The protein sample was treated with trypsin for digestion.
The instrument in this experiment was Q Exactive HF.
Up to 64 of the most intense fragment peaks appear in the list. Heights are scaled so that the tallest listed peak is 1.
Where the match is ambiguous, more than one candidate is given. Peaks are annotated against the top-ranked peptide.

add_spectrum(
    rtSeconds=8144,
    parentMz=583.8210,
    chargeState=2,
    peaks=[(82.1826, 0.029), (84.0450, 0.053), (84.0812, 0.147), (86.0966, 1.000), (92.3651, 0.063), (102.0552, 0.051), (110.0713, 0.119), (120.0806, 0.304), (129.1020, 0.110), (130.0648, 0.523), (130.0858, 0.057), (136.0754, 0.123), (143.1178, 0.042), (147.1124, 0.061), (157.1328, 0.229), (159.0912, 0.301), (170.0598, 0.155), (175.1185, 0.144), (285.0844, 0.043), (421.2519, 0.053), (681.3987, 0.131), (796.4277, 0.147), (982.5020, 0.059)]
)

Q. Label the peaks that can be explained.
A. Imm-L/I = 86.0966, Imm-F = 120.0806, a2 = 157.1328, Imm-W = 159.0912, y1 = 175.1185, y3 = 421.2519, y5 = 681.3987, y6 = 796.4277, y7 = 982.5020

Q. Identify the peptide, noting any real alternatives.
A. ALWDFLVFR [0.99]

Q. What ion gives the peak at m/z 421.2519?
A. The peak at m/z 421.2519 comes from y3, that is, the last 3 residues (VFR), charge 1+.

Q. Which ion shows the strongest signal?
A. That peak, m/z 86.0966, is Imm-L/I: the immonium ion of leucine or isoleucine.